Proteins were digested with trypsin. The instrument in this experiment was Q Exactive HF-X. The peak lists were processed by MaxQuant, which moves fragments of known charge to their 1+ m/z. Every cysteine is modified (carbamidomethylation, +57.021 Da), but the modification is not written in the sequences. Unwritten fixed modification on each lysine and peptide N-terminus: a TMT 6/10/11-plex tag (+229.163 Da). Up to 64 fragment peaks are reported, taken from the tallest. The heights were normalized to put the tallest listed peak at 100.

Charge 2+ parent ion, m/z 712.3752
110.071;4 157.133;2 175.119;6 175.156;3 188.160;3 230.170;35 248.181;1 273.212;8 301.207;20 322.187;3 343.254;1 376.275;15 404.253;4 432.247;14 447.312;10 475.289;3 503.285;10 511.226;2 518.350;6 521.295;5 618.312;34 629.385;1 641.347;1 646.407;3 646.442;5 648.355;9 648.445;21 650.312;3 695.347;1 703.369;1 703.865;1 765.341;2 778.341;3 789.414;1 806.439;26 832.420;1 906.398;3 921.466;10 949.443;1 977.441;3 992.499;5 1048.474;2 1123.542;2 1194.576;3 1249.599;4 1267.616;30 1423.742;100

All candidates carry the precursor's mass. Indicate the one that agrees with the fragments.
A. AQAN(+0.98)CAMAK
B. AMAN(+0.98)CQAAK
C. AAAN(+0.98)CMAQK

B, which is AMAN(+0.98)CQAAK.

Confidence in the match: 0.99
Fragment annotation: 230.170 -> whole tag, 273.212 -> a1, 301.207 -> b1, 376.275 -> y1, 404.253 -> a2, 432.247 -> b2, 447.312 -> y2, 475.289 -> a3, 503.285 -> b3, 518.350 -> y3, 618.312 -> b4, 629.385 -> y4-NH3, 646.407 -> y4, 703.369 -> p-H2O++, 703.865 -> p-NH3++, 778.341 -> b5, 789.414 -> y5-NH3, 806.439 -> y5, 906.398 -> b6, 921.466 -> y6, 949.443 -> a7, 977.441 -> b7, 992.499 -> y7, 1048.474 -> b8, 1123.542 -> y8, 1423.742 -> p